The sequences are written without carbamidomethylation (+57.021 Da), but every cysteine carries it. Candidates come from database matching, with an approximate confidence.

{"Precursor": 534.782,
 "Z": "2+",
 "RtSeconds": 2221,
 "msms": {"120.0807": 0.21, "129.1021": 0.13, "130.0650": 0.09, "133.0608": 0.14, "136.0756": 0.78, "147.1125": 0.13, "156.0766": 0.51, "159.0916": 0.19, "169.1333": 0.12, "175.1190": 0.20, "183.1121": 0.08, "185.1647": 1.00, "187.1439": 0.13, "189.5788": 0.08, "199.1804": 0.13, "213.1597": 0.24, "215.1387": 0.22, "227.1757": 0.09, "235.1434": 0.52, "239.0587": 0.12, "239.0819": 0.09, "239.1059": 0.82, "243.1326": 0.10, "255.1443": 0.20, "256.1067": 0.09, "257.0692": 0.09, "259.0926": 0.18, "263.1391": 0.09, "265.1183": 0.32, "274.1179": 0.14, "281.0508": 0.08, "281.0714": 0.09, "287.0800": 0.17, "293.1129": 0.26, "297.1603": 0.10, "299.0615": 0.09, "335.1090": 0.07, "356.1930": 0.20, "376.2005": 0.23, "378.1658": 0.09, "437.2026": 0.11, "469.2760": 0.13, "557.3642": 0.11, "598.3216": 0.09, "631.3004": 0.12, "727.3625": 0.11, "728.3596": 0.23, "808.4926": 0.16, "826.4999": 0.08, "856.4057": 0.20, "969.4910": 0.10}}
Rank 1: VLEEELTVH
ID confidence: firm
Modifications: none; Molecular formula: C47H77N11O17; Cleavages seen: 8 of 8; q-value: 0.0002; Organism: Homo sapiens; Stretches of unproven order: none
Identified fragments: 156.08: y1; 255.14: y2; 356.19: y3; 469.28: y4; 235.14: y4++; 598.32: y5; 727.36: y6; 856.41: y7; 969.49: y8; 213.16: b2; 185.16: a2

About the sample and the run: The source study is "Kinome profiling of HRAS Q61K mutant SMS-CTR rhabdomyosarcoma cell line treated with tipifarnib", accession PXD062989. The sample was sourced from Homo sapiens. Recorded for this sample: strain: SMS-CTR; material: rhabdomyosarcoma cell line; genotype: HRAS Q61K mutant; extract: multiplexed kinase inhibitor bead enrichment. Protease for the digest: trypsin. The spectra come from Q Exactive HF, and fragmentation was by HCD.